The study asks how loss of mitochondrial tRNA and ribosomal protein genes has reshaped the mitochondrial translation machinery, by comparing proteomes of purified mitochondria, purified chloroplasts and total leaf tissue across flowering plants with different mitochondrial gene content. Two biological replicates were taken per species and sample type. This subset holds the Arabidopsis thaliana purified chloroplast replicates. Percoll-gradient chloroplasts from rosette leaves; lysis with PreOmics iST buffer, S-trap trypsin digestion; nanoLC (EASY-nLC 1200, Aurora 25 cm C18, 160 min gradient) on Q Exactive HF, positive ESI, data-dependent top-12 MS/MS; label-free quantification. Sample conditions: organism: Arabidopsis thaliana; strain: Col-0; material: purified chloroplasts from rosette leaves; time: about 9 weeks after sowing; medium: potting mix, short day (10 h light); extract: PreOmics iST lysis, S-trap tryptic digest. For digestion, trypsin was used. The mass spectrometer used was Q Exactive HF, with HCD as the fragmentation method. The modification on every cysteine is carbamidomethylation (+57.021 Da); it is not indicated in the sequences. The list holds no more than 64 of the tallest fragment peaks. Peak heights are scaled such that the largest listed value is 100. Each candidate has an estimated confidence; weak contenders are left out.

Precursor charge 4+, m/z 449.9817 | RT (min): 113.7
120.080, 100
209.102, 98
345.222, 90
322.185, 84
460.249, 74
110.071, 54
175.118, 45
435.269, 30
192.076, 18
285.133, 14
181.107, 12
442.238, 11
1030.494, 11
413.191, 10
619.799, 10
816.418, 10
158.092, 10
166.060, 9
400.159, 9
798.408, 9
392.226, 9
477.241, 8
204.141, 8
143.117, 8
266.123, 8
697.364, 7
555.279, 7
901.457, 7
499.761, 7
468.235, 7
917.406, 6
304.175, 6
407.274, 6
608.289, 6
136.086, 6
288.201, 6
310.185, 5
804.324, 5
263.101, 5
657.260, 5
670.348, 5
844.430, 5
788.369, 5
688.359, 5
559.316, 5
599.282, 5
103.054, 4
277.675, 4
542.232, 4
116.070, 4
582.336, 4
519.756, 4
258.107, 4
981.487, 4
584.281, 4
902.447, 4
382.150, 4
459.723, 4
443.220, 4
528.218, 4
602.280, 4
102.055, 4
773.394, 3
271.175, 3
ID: AHLLFDFHQEVDGLR
Estimated confidence: very strong, 99%
Modified residues: none; Theoretical neutral mass: 1795.9006 Da; Precursor mass error: -1.6 ppm; Cleavages seen: 13 of 14; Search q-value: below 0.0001; Neutral mass: 1795.898 Da; Order not shown by the fragments: A1-H2
Assignments:
m/z 102.055: immonium E
m/z 110.071: immonium H
m/z 120.080: immonium F
m/z 158.092: y1-NH3
m/z 175.118: y1
m/z 181.107: a2
m/z 209.102: b2
m/z 258.107: internal-QE
m/z 263.101: internal-FD
m/z 266.123: internal-HQ
m/z 271.175: y2-NH3
m/z 285.133: internal-FH
m/z 288.201: y2
m/z 304.175: b3-H2O
m/z 322.185: b3
m/z 345.222: y3
m/z 400.159: internal-DFH
m/z 407.274: a4
m/z 413.191: internal-FHQ
m/z 435.269: b4
m/z 442.238: y4-H2O
m/z 443.220: y4-NH3
m/z 460.249: y4
m/z 468.235: y8-H2O++
m/z 477.241: y8++
m/z 528.218: internal-DFHQ
m/z 542.232: internal-FHQE
m/z 555.279: b9++
m/z 559.316: y5
m/z 582.336: b5
m/z 599.282: y10-H2O++
m/z 608.289: y10++
m/z 619.799: b10++
m/z 670.348: y6-H2O
m/z 688.359: y6
m/z 697.364: b6
m/z 798.408: y7-H2O
m/z 816.418: y7
m/z 844.430: b7
m/z 981.487: b8